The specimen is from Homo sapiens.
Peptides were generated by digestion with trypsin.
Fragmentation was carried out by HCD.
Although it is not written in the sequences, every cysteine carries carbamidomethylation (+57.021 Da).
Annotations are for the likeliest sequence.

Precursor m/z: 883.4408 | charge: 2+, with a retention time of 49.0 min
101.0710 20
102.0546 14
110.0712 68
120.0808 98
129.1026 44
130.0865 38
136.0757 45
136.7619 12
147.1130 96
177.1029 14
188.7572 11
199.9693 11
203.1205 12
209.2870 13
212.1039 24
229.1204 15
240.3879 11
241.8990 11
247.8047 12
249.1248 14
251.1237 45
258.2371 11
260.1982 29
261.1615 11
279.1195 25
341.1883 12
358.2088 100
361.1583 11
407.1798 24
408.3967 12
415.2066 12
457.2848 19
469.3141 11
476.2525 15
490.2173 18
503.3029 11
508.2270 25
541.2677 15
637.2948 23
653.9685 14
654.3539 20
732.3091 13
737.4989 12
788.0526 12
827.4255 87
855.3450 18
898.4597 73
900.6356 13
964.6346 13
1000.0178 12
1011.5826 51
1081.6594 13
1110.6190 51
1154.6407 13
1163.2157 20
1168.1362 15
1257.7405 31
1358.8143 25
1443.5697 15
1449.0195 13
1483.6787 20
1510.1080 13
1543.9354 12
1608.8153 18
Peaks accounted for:
147.11 y1
358.21 y3
457.28 y4
827.43 y8
898.46 y9
1110.62 y11
279.12 b2
407.18 b3
508.23 b4
129.10 y1-H2O
130.09 y1-NH3
341.19 y3-NH3
490.22 b4-H2O
251.12 a2
212.10 PN internal
249.12 TF internal
361.16 MQT internal
476.25 QTFV internal
101.07 imm(Q)
102.05 imm(E)
120.08 imm(F)
Candidates, best first:
1. FMQTFVLAPEGSVPNK selected as M+1 - 90%
Intensity explained: 53%
Bond coverage: 9 of 15
Species: Homo sapiens
Stretches of unproven order: F1-M2, V6-L7, P9-S12, P14-N15